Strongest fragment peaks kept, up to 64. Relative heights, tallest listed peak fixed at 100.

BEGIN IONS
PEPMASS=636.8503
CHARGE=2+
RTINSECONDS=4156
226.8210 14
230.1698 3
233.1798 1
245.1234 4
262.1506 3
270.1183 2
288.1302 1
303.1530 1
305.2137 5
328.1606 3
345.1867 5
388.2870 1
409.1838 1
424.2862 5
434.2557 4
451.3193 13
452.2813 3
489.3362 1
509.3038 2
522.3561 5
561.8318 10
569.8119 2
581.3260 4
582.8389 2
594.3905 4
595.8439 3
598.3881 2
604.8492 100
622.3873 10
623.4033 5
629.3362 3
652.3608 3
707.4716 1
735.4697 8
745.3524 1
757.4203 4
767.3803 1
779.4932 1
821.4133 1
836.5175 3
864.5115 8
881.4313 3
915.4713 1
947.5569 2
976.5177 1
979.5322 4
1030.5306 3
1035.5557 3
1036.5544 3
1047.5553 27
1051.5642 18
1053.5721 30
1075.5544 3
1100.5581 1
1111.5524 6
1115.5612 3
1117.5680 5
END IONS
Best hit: (tmtpro)-FGLLEM(ox)SR, probability 90%
Modified residues: a TMTpro tag on the N-terminus and oxidation on M6; Formula: C50[13C]7H94N12[15N]2O16S; Theoretical neutral mass: 1271.6868 Da; Precursor mass error: -0.6 ppm; Cleavages seen: 6 of 7; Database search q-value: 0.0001
Annotation:
245.12 y2-NH3
262.15 y2
305.21 intact tag
345.19 y3-CH4SO
409.18 y3
424.29 a1
452.28 b1
509.30 b2
594.39 a3
604.85 p-CH4SO++
622.39 b3
707.47 a4
735.47 b4
757.42 y7-CH4SO
821.41 y7
836.52 a5
864.51 b5

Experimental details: Cleaved with trypsin. Spectra were acquired on Orbitrap Fusion Lumos.